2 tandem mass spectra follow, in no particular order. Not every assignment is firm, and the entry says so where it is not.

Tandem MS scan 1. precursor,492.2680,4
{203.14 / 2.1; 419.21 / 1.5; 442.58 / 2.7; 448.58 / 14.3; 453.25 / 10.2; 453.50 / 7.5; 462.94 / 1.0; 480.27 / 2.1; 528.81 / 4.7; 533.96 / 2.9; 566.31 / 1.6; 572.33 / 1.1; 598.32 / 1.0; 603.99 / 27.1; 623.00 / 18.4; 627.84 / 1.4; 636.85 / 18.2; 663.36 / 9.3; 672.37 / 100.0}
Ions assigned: y15^3 (603.99); y15^4 (453.25); y16^3 (623.00); y15^4+i (453.50)
Proposed peptide: VGPPH(ox)GIQVERDKLNKY
P(correct): 15%
Other possibilities: VGP(ox)PHGIQVERDKLNKY, 10%; VGPP(ox)HGIQVERDKLNKY, 10%; something else, 65%
Same sequence; the site is what is uncertain.

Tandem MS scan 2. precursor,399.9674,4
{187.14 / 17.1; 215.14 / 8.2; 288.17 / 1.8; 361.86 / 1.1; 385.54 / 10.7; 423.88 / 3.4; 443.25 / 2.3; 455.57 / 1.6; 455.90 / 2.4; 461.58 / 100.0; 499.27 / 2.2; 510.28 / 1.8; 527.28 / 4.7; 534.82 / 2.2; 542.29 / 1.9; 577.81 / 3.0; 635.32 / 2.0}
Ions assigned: y9^2 (542.29); y9^3 (361.86); y10^2 (577.81); y10^3 (385.54); y11^2 (635.32); y11^3 (423.88); y12^3 (461.58); y13^3 (499.27); b2 (215.14); b4 (443.25); a2 (187.14)
Proposed peptide: TIIDAPGHRDFIKN
P(correct): 90%
Intensity explained: 91%

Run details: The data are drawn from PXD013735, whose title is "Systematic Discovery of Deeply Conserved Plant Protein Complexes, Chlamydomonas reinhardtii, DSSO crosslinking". The analysed material came from Chlamydomonas reinhardtii. Protease for the digest: chymotrypsin. Instrument: Orbitrap Fusion Lumos; fragmentation: CID.